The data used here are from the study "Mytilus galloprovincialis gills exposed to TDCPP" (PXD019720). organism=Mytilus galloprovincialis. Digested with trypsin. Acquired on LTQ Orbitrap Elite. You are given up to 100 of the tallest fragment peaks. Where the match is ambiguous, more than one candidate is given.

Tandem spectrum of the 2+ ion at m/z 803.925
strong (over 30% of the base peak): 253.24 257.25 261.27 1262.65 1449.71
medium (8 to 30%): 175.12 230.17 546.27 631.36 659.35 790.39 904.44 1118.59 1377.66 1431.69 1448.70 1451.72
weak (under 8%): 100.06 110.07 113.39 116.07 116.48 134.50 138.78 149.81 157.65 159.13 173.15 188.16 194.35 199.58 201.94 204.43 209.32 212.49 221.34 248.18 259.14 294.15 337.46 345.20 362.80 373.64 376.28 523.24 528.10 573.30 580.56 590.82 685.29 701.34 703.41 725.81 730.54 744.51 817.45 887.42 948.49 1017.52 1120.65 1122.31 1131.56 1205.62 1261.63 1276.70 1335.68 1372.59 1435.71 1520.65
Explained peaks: y(1) 175.12, tag ion 230.17, y(2)-NH3 259.14, b(1) 345.20, b(4) 546.27, y(6)-NH3 573.30, a(5) 631.36, b(5) 659.35, y(7) 703.41, b(6) 790.39, y(8) 817.45, b(7)-NH3 887.42, b(7) 904.44, y(9) 948.49, b(8) 1017.52, y(11) 1118.59, b(10) 1131.56, y(12) 1205.62, y(13) 1262.65
Sequence: (tmt)-DGSGIMNLGGSLTR (near certain)
Matched intensity: 35%
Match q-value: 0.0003
Protein match: F-actin-capping protein subunit beta (MGAL_10B051770, A0A8B6EAL5)
Observed mass: 1605.835 Da